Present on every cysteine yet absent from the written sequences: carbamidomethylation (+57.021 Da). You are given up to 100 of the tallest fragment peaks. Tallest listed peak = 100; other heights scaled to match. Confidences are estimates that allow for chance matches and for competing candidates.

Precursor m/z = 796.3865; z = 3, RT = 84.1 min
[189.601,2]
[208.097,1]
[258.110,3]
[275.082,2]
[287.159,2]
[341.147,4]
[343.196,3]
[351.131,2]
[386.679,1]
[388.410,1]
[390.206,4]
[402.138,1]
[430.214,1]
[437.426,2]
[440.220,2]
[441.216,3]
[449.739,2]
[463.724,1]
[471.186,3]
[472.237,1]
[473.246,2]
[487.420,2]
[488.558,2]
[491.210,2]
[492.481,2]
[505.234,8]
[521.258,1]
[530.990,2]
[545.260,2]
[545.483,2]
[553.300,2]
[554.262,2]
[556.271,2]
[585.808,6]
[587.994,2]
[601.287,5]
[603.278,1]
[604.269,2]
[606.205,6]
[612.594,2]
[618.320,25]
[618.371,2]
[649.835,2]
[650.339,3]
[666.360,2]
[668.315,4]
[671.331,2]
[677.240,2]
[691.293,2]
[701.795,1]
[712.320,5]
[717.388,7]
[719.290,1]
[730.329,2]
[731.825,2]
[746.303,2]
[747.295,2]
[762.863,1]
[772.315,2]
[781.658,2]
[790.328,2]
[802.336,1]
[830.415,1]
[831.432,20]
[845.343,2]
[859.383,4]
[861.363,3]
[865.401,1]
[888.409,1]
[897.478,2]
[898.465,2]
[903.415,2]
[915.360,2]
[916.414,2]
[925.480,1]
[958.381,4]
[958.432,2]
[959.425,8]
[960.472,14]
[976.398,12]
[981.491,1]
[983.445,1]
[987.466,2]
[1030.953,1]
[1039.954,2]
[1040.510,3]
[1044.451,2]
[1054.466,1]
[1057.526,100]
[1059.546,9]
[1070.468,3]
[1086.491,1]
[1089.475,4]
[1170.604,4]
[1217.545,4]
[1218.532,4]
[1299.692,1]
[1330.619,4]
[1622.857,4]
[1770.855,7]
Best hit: GEALTEEMDIQLPENVIDGSAR - 99%
PTMs: none
Elemental formula: C99H163N27O39S
Calculated mass: 2386.1322 Da
Intensity explained: 60%
Cleavages seen: 15 of 21
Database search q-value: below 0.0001
Neutral mass: 2386.138 Da
Order not fixed by the main ion series: G1-A3, L4-T5, G19-R22
Peak assignments: y4 390.206, y5 +D 505.234, y6 +I 618.320, y7 +V 717.388, y8 +N 831.432, y9 +E 960.472, y10 +P 1057.526, y11 +L 1170.604, y11++ 585.808, y12++ +Q 649.835, b3 +GEA 258.110, b5 +LT 472.237, b6 +E 601.287, b7 +E 730.329, b8 +M 861.363, b9 +D 976.398, b10 +I 1089.475, b11 +Q 1217.545, b12 +L 1330.619, y10-NH3 1040.510, b7-H2O 712.320, b9-H2O 958.381, internal PEN 341.147, internal PENVI 553.300, y12++ isotope 650.339

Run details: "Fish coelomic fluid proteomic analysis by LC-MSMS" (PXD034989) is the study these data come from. Proteins were digested with trypsin. Source instrument: timsTOF Pro.